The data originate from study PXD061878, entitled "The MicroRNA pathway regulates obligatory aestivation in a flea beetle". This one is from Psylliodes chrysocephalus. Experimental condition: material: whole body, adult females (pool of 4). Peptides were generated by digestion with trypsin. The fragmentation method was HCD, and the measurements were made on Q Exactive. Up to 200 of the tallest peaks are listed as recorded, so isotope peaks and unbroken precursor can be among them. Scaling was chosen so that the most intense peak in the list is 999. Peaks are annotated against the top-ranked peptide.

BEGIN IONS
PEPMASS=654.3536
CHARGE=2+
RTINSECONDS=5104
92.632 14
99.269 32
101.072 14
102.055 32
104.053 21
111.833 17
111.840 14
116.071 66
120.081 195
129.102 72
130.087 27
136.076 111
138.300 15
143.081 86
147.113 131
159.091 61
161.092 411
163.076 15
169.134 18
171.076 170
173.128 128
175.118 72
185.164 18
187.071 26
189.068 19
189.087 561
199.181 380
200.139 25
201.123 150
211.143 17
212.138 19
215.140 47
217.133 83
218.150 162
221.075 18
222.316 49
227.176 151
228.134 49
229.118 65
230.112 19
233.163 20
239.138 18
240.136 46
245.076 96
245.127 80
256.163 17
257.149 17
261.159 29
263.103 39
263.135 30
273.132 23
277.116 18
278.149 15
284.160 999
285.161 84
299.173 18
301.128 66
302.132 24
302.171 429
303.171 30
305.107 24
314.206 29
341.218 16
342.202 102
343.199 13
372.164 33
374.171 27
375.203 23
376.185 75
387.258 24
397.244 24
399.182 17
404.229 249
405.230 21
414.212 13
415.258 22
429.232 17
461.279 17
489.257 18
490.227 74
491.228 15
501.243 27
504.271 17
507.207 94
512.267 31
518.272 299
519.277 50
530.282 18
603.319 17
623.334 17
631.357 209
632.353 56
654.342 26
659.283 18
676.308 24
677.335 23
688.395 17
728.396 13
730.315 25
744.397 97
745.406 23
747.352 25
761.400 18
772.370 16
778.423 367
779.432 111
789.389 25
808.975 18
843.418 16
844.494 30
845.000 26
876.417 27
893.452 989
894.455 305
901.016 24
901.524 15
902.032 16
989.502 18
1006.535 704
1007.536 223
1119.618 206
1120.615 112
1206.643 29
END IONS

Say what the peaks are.
147.113: y1 | 218.150: y2 | 404.229: y3 | 518.272: y4 | 631.357: y5 | 778.423: y6 | 893.452: y7 | 1006.535: y8 | 1119.618: y9 | 1206.643: y10 | 189.087: b2 | 302.171: b3 | 415.258: b4 | 530.282: b5 | 129.102: y1-H2O | 130.087: y1-NH3 | 200.139: y2-H2O | 201.123: y2-NH3 | 501.243: y4-NH3 | 761.400: y6-NH3 | 876.417: y7-NH3 | 989.502: y8-NH3 | 171.076: b2-H2O | 284.160: b3-H2O | 397.244: b4-H2O | 512.267: b5-H2O | 161.092: a2 | 387.258: a4 | 199.181: int(LL-CO) | 227.176: int(LL) | 228.134: int(LN) | 229.118: int(LD) | 233.163: int(FL-CO) | 261.159: int(FL) | 263.103: int(DF) | 273.132: int(NW-CO) | 301.128: int(NW) | 314.206: int(SLL) | 342.202: int(LLD) | 372.164: int(NWA) | 375.203: int(FLN) | 376.185: int(LDF) | 414.212: int(LNW) | 429.232: int(SLLD) | 490.227: int(DFLN) | 120.081: imm. F | 159.091: imm. W | 285.161: b3-H2O 13C | 302.132: int(NW) 13C | 303.171: b3 13C | 405.230: y3 13C | 491.228: int(DFLN) 13C | 519.277: y4 13C | 779.432: y6 13C | 894.455: y7 13C | 1007.536: y8 13C | 1120.615: y9 13C

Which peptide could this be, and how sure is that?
{"TSLLDFLNWAK": "99%"}

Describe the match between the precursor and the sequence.
m/z (calc) = 654.3533; error = +0.4 ppm.

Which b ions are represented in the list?
b2, b3, b4 and b5.